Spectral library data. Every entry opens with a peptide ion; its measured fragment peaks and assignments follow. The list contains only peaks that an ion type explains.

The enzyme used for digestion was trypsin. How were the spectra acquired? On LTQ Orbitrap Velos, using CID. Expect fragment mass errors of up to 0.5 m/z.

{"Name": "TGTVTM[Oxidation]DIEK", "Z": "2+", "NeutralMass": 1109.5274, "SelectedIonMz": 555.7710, "msms": [[242.13, 29, "b3-H2O+"], [260.07, 24, "b3+"], [341.09, 60, "b4-H2O+"], [389.20, 17, "y3+"], [467.85, 448, "y8-H2O++"], [476.78, 65, "y8++"], [496.34, 22, "y9-H2O++"], [504.22, 16, "y4+"], [505.36, 21, "y9++"], [546.77, 999, "prec-H2O++"], [651.26, 45, "y5+"], [652.24, 16, "y5+ isotope"], [722.27, 12, "b7+"], [752.29, 279, "y6+"], [753.30, 80, "y6+ isotope"], [835.36, 10, "b8+"], [851.36, 107, "y7+"], [852.33, 31, "y7+ isotope"], [952.37, 29, "y8+"], [953.51, 12, "y8+ isotope"], [964.38, 20, "b9+"]]}
Probability: 99%

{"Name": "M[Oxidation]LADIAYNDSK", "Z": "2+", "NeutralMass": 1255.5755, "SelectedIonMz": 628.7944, "msms": [[233.04, 141, "a2+"], [234.13, 66, "y2+"], [261.02, 194, "b2+"], [332.12, 190, "b3+"], [349.08, 49, "y3+"], [446.19, 40, "y4-NH3+"], [447.14, 204, "b4+"], [463.16, 187, "y4+"], [542.24, 67, "b5-H2O+"], [560.23, 318, "b5+"], [561.27, 41, "b5+ isotope"], [608.19, 41, "y5-H2O+"], [609.16, 46, "y5-NH3+"], [613.33, 49, "b6-H2O+"], [619.59, 420, "prec-H2O++"], [697.30, 999, "y6+"], [698.28, 155, "y6+ isotope"], [794.34, 77, "b7+"], [810.36, 285, "y7+"], [811.41, 78, "y7+ isotope"], [925.36, 724, "y8+"], [926.44, 149, "y8+ isotope"], [979.38, 39, "y9-NH3+"], [996.38, 744, "y9+"], [997.38, 172, "y9+ isotope"], [1023.35, 82, "b9+"]]}
Probability: 99%

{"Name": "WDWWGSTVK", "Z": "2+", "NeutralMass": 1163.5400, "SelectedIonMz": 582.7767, "msms": [[302.06, 231, "b2+"], [347.25, 83, "y3+"], [432.35, 89, "y7++"], [434.31, 127, "y4+"], [460.29, 51, "a3+"], [471.24, 211, "b3-NH3+"], [472.22, 52, "b3-NH3+ isotope"], [488.18, 258, "b3+"], [489.09, 85, "b3+ isotope"], [491.33, 745, "y5+"], [492.35, 140, "y5+ isotope"], [574.07, 452, "prec-H2O++"], [646.29, 59, "a4+"], [674.37, 124, "b4+"], [675.36, 60, "b4+ isotope"], [677.40, 911, "y6+"], [678.40, 235, "y6+ isotope"], [863.48, 999, "y7+"], [864.49, 310, "y7+ isotope"], [978.45, 178, "y8+"], [979.49, 67, "y8+ isotope"], [1000.51, 45, "b8-H2O+"], [1018.50, 93, "b8+"]]}
Probability: 99%

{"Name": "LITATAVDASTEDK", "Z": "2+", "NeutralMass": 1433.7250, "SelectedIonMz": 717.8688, "msms": [[227.19, 69, "b2+"], [310.24, 63, "b3-H2O+"], [328.19, 69, "b3+"], [381.21, 101, "b4-H2O+"], [482.40, 73, "b5-H2O+"], [492.23, 190, "y4+"], [500.32, 98, "b5+"], [553.34, 283, "b6-H2O+"], [571.30, 197, "b6+"], [579.21, 300, "y5+"], [580.26, 75, "y5+ isotope"], [595.95, 638, "y12-H2O++"], [604.73, 125, "y12++"], [650.34, 240, "y6+"], [651.25, 73, "y6+ isotope"], [652.45, 303, "b7-H2O+ or y13-H2O++"], [670.43, 185, "b7+"], [671.50, 52, "b7+ isotope"], [708.75, 321, "prec-H2O++"], [765.34, 882, "y7+"], [766.39, 213, "y7+ isotope"], [785.49, 72, "b8+"], [838.50, 98, "b9-H2O+"], [847.45, 53, "y8-NH3+"], [856.49, 91, "b9+"], [864.44, 999, "y8+"], [865.41, 278, "y8+ isotope"], [925.49, 63, "b10-H2O+"], [935.46, 634, "y9+"], [936.48, 201, "y9+ isotope"], [943.56, 96, "b10+"], [1036.49, 612, "y10+"], [1037.47, 214, "y10+ isotope"], [1107.53, 170, "y11+"], [1108.60, 64, "y11+ isotope"], [1190.56, 166, "y12-H2O+"], [1208.53, 850, "y12+"], [1209.52, 352, "y12+ isotope"]]}
Probability: 99%